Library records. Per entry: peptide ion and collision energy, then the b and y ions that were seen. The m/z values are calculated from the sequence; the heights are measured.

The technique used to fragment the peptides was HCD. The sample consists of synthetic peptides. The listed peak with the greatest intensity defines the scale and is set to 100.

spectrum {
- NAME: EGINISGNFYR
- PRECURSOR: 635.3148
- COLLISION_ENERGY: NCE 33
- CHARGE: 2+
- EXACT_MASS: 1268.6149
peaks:
pico 175.119 intens. 20 <y1>
pico 187.071 intens. 15 <b2>
pico 300.155 intens. 5 <b3>
pico 338.182 intens. 4 <y2>
pico 414.198 intens. 5 <b4>
pico 485.251 intens. 4 <y3>
pico 656.315 intens. 27 <y5>
pico 743.347 intens. 100 <y6>
pico 856.431 intens. 29 <y7>
pico 970.474 intens. 42 <y8>
}

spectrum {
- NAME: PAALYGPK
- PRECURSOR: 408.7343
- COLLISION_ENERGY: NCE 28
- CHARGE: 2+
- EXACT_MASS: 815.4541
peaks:
pico 147.113 intens. 2 <y1>
pico 169.097 intens. 35 <b2>
pico 240.134 intens. 14 <b3>
pico 244.166 intens. 14 <y2>
pico 301.187 intens. 19 <y3>
pico 353.218 intens. 5 <b4>
pico 360.208 intens. 1 <y7²⁺>
pico 464.250 intens. 18 <y4>
pico 516.282 intens. 1 <b5>
pico 573.303 intens. 3 <b6>
pico 577.334 intens. 13 <y5>
pico 648.372 intens. 81 <y6>
pico 670.356 intens. 1 <b7>
pico 719.409 intens. 100 <y7>
}

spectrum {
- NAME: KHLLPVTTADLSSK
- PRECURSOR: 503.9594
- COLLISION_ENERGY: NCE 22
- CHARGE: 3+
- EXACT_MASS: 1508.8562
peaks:
pico 147.113 intens. 2 <y1>
pico 234.145 intens. 3 <y2>
pico 246.668 intens. 3 <b4²⁺>
pico 266.161 intens. 4 <b2>
pico 275.148 intens. 1 <y5²⁺>
pico 295.195 intens. 41 <b5²⁺>
pico 310.666 intens. 4 <y6²⁺>
pico 321.177 intens. 8 <y3>
pico 344.729 intens. 100 <b6²⁺>
pico 361.190 intens. 41 <y7²⁺>
pico 379.245 intens. 11 <b3>
pico 395.253 intens. 84 <b7²⁺>
pico 411.714 intens. 57 <y8²⁺>
pico 434.261 intens. 15 <y4>
pico 445.777 intens. 30 <b8²⁺>
pico 481.295 intens. 17 <b9²⁺>
pico 509.774 intens. 60 <y10²⁺>
pico 538.809 intens. 11 <b10²⁺>
pico 549.288 intens. 48 <y5>
pico 566.316 intens. 14 <y11²⁺>
pico 589.382 intens. 5 <b5>
pico 595.351 intens. 4 <b11²⁺>
pico 620.325 intens. 71 <y6>
pico 622.858 intens. 1 <y12²⁺>
pico 638.867 intens. 2 <b12²⁺>
pico 682.383 intens. 6 <b13²⁺>
pico 688.450 intens. 49 <b6>
pico 691.388 intens. 6 <y13²⁺>
pico 721.373 intens. 90 <y7>
pico 789.498 intens. 19 <b7>
pico 822.420 intens. 99 <y8>
pico 890.546 intens. 3 <b8>
pico 921.489 intens. 6 <y9>
pico 1018.542 intens. 3 <y10>
pico 1076.610 intens. 1 <b10>
}

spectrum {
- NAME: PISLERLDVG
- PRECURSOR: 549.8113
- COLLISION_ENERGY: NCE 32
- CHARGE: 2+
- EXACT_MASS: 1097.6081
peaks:
pico 175.108 intens. 2 <y2>
pico 211.144 intens. 18 <b2>
pico 280.164 intens. 2 <y5²⁺>
pico 290.135 intens. 1 <y3>
pico 298.176 intens. 6 <b3>
pico 348.706 intens. 1 <b6²⁺>
pico 403.219 intens. 1 <y4>
pico 405.248 intens. 1 <b7²⁺>
pico 411.260 intens. 1 <b4>
pico 444.743 intens. 1 <y8²⁺>
pico 462.761 intens. 12 <b8²⁺>
pico 501.285 intens. 1 <y9²⁺>
pico 512.295 intens. 2 <b9²⁺>
pico 540.303 intens. 1 <b5>
pico 559.320 intens. 4 <y5>
pico 688.362 intens. 7 <y6>
pico 696.404 intens. 1 <b6>
pico 801.446 intens. 9 <y7>
pico 809.488 intens. 1 <b7>
pico 888.479 intens. 100 <y8>
pico 924.515 intens. 5 <b8>
pico 1001.563 intens. 20 <y9>
pico 1023.583 intens. 1 <b9>
}

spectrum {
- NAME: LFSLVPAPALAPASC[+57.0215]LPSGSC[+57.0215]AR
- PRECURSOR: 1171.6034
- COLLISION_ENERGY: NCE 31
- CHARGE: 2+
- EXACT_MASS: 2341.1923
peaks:
pico 175.119 intens. 5 <y1>
pico 261.160 intens. 14 <b2>
pico 348.192 intens. 29 <b3>
pico 461.276 intens. 15 <b4>
pico 560.344 intens. 14 <b5>
pico 631.784 intens. 4 <y12²⁺>
pico 734.325 intens. 18 <y7>
pico 807.890 intens. 23 <y16²⁺>
pico 891.935 intens. 27 <y18²⁺>
pico 941.469 intens. 5 <y19²⁺>
pico 1262.562 intens. 76 <y12>
pico 1333.599 intens. 24 <y13>
pico 1446.683 intens. 8 <y14>
pico 1614.773 intens. 36 <y16>
pico 1685.810 intens. 4 <y17>
pico 1782.863 intens. 100 <y18>
pico 1881.931 intens. 5 <y19>
}